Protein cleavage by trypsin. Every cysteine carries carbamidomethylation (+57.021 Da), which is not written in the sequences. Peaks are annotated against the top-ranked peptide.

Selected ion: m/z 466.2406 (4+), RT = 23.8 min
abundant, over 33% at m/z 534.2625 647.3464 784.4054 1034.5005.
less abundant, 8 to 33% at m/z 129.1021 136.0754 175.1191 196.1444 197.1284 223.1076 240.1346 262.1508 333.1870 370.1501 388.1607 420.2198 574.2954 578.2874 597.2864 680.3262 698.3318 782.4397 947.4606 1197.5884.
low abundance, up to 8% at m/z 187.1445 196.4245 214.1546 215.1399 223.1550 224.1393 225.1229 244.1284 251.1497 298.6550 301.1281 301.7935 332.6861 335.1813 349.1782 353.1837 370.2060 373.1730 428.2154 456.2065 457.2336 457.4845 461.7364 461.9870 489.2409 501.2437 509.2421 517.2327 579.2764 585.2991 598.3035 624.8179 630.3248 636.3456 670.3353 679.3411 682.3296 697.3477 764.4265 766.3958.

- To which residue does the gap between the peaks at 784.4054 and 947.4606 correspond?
  The step is 163.0552; tyrosine (Y) has residue mass 163.0633 and matches it.

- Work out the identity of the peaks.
  175.1191 is y1 +R | 262.1508 is y2 +S | 333.1870 is y3 +A | 420.2198 is y4 +S | 534.2625 is y5 +N | 647.3464 is y6 +L | 784.4054 is y7 +H | 947.4606 is y8 +Y | 1034.5005 is y9 +S | 574.2954 is y10++ +I | 624.8179 is y11++ +T | 682.3296 is y12++ +D | 517.2327 is y5-NH3 | 630.3248 is y6-NH3 | 766.3958 is y7-H2O | 509.2421 is y9-NH3++ | 224.1393 is b2-H2O | 225.1229 is b2-NH3 | 353.1837 is b3-H2O | 597.2864 is b5-NH3 | 298.6550 is b5-H2O++ | 697.3477 is b6-H2O | 698.3318 is b6-NH3 | 349.1782 is b6-H2O++ | 1197.5884 is b10-H2O | 214.1546 is a2 | 461.7364 is parent-H2O++++ | 461.9870 is parent-NH3++++ | 187.1445 is TI-CO internal | 197.1284 is TI-H2O internal | 215.1399 is TI internal | 223.1550 is HL-CO internal | 244.1284 is KD internal | 251.1497 is HL internal | 301.1281 is YH internal | 370.1501 is SYH-H2O internal | 373.1730 is EKD internal | 388.1607 is SYH internal | 501.2437 is ISYH internal | 136.0754 is Imm-Y

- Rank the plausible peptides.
  QLEKDTISYHLNSASR 0.99

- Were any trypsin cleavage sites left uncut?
  1; cleavage was missed after K4.

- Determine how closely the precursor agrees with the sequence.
  Calc. m/z 466.2405, error +0.2 ppm.

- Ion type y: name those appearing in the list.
  y1, y2, y3, y4, y5, y6, y7, y8, y9, y10, y11 and y12.

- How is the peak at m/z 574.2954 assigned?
  m/z 574.2954 is labelled y10++, which refers to the last 10 residues (ISYHLNSASR), charge 2+.